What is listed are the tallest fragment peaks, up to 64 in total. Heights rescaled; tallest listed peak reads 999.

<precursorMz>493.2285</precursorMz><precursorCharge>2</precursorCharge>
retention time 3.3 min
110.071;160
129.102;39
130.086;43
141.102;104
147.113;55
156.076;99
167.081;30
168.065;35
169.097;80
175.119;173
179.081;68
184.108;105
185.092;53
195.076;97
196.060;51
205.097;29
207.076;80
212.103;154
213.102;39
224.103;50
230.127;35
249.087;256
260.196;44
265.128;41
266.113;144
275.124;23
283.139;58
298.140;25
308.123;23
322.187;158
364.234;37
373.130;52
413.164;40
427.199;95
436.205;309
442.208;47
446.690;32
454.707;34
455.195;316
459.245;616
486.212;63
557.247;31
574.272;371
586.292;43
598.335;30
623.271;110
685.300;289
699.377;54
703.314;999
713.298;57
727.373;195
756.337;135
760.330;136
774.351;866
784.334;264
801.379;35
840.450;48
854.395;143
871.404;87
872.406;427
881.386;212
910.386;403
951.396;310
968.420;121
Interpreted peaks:
mz,ion
175.119,y1+ +R
322.187,y2+ +F
459.245,y3+ +H
574.272,y4+ +D
703.314,y5+ +E
774.351,y6+ +A
871.404,y7+ +P
436.205,y7++
212.103,b2+ +NP
283.139,b3+ +A
557.247,y4-NH3+
685.300,y5-H2O+
756.337,y6-H2O+
427.199,y7-H2O++
195.076,b2-NH3+
265.128,b3-H2O+
266.113,b3-NH3+
184.108,a2+
141.102,int(PA-CO)
169.097,int(PA)
298.140,int(PAE)
413.164,int(PAED)
110.071,imm H
ID: NPAEDHFR (confidence 0.99)
Formula: C42H60N14O14
Mass error: +1.1 ppm
Share of listed intensity explained: 55%
Cleavages seen: 7 of 7
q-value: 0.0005
Precursor neutral mass: 984.442 Da
Order not shown by the fragments: none

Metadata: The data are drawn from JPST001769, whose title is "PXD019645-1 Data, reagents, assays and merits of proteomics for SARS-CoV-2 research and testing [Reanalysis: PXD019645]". The sample was digested using trypsin. Instrument used: Orbitrap Fusion Lumos.